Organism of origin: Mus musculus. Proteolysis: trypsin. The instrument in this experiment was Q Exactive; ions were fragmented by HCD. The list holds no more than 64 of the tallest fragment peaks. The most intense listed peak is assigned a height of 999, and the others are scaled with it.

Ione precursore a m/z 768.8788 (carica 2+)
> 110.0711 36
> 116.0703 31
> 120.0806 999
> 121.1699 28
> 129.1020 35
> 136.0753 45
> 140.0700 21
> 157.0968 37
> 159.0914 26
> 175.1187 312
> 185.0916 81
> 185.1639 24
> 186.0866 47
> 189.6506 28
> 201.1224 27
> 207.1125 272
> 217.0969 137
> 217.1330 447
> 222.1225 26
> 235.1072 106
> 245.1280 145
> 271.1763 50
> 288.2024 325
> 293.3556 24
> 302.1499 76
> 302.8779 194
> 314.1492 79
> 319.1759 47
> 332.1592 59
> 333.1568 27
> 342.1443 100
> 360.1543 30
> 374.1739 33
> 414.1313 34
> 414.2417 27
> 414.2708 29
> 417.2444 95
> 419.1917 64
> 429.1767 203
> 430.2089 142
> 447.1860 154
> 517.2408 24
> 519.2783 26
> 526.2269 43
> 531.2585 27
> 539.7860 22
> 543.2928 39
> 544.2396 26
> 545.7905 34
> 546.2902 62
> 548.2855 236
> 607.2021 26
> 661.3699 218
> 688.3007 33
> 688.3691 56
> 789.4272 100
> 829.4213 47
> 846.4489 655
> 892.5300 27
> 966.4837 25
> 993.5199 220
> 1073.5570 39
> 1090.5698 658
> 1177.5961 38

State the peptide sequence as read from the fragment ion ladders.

Since the precursor at m/z 768.8788 has charge 2+, its neutral mass is 1535.743 Da.

In the y series, reading runs from the C-terminus and begins at water plus a proton (19.018):
y1 175.1187: +156.1009 = R
y2 288.2024: +113.0837 = L/I
y3 417.2444: +129.0420 = E
y4 548.2855: +131.0411 = M
y5 661.3699: +113.0844 = L/I
y6 789.4272: +128.0573 = Q
y7 846.4489: +57.0217 = G
y8 993.5199: +147.0710 = F
y9 1090.5698: +97.0499 = P
y10 1177.5961: +87.0263 = S
From the end of the y ladder to the whole peptide (MH+): 359.15 = a stretch of undetermined residues

b series read N-terminus first; origin at a proton (1.007):
b ion 360.1543: +359.1470 = a stretch of undetermined residues
b ion 447.1860: +87.0317 = S
b ion 544.2396: +97.0536 = P

These steps get as far as [359.1470]SPFGQLMELR, leaving the gaps open. Each L may be isoleucine.

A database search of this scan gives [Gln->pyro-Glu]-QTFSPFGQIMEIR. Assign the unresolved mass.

359.1470 = [Gln->pyro-Glu]-QTF (calculated 359.148)
Calculated mass 1535.744 Da; observed 1535.743 Da.

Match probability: 99%
Peak identities:
* 120.0806 = immonium F
* 1090.5698 = y9
* 846.4489 = y7
* 217.1330 = internal PF-CO
* 288.2024 = y2
* 175.1187 = y1
* 207.1125 = internal FS-CO
* 548.2855 = y4
* 993.5199 = y8
* 661.3699 = y5
* 429.1767 = b4-H2O
* 447.1860 = b4
* 245.1280 = internal PF
* 430.2089 = internal PFGQ
* 217.0969 = internal FS-H2O
* 235.1072 = internal FS
* 342.1443 = b3-H2O
* 789.4272 = y6
* 417.2444 = y3
* 185.0916 = a2
* 302.1499 = internal PFG
* 419.1917 = a4
* 332.1592 = a3
* 271.1763 = y2-NH3
* 829.4213 = y7-NH3
* 186.0866 = internal GQ
* 526.2269 = b5-H2O
* 543.2928 = internal PFGQI
* 1177.5961 = y10
* 545.7905 = y9 2+
* 374.1739 = internal IME
* 360.1543 = b3
* 531.2585 = y4-NH3
* 333.1568 = internal FGQ
* 544.2396 = b5